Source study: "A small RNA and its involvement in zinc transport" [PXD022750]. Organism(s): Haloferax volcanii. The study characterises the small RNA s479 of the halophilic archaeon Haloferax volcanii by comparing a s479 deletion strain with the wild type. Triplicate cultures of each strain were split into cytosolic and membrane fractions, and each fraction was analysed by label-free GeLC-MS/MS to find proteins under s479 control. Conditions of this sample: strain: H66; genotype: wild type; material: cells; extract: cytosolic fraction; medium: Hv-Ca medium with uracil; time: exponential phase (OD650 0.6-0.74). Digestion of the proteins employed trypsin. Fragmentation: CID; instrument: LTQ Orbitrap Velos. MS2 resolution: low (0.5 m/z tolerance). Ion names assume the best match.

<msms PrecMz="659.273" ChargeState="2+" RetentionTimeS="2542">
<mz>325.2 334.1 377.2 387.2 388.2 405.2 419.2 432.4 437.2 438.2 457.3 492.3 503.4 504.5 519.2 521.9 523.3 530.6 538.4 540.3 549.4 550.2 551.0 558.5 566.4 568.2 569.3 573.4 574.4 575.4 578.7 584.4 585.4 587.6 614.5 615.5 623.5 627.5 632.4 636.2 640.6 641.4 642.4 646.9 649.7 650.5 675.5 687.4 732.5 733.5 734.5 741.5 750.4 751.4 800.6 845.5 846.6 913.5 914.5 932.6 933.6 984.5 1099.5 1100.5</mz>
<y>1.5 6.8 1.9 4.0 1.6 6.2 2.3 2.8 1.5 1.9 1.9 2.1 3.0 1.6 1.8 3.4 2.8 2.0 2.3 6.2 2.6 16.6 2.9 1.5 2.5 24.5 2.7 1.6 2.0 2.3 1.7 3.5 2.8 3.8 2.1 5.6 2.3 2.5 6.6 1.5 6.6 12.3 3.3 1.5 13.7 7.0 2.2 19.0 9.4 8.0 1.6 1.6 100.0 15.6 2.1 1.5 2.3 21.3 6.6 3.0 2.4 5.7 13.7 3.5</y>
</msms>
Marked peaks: y6 750.4 | b5 568.2 | y7 913.5 | b5-18 or y9^2 550.2 | y6 M+1 751.4 | y9 1099.5 | y6-18 732.5 | b3 334.1 | y7 M+1 914.5 | b4 405.2 | a5 540.3 | y8 984.5 | b4-18 387.2 | y9 M+1 1100.5 | b5 M+1 569.3 | y4 538.4
Candidate: SMDAYPDSFER [99%]
PTMs: none | Chemical formula: C56H80N14O21S | Theoretical neutral mass: 1316.5343 Da | Intensity explained: 59% | Bonds covered: 5 of 10 | Measured neutral mass: 1316.531 Da